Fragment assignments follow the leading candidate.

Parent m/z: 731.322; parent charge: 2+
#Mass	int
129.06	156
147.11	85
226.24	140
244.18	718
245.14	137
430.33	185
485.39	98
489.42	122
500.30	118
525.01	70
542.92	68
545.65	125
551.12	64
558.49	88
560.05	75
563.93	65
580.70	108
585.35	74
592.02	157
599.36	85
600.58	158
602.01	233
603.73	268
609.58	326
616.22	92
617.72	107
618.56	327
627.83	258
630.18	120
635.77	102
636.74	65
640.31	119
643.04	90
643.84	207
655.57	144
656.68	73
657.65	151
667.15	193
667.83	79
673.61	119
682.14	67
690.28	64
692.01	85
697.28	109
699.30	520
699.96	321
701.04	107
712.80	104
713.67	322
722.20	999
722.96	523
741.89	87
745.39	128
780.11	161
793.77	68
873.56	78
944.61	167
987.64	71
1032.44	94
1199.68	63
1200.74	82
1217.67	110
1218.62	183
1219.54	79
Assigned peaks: 147.11 [y1], 226.24 [y2-H2O], 244.18 [y2], 245.14 [b2], 430.33 [y4], 500.30 [b5-H2O], 599.36 [y6-NH3], 609.58 [y12++], 616.22 [y6], 667.15 [y13++], 699.30 [b7-H2O], 722.20 [parent-H2O++], 745.39 [y7], 873.56 [y8], 944.61 [y9], 1032.44 [b10], 1199.68 [y12-H2O], 1217.67 [y12], 1218.62 [b12], 1219.54 [b12 isotope]
Candidate sequences:
1. EDGSEAKEADGEPK [near certain, 99%]
Molecular formula: C58H92N16O28
Monoisotopic mass: 1460.6267 Da
Matched intensity: 43%
Cleavages seen: 9 of 13
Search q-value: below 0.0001
Protein: Uncharacterized protein (TGME49_215430, A0A125YME7)
Position in protein: 28-41
Precursor neutral mass: 1460.629 Da

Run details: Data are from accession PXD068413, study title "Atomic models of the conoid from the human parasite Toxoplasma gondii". The sample comes from Toxoplasma gondii. The protease used was trypsin. The mass spectrometer used for acquisition was Orbitrap Eclipse. MS2 resolution: low (0.5 m/z tolerance).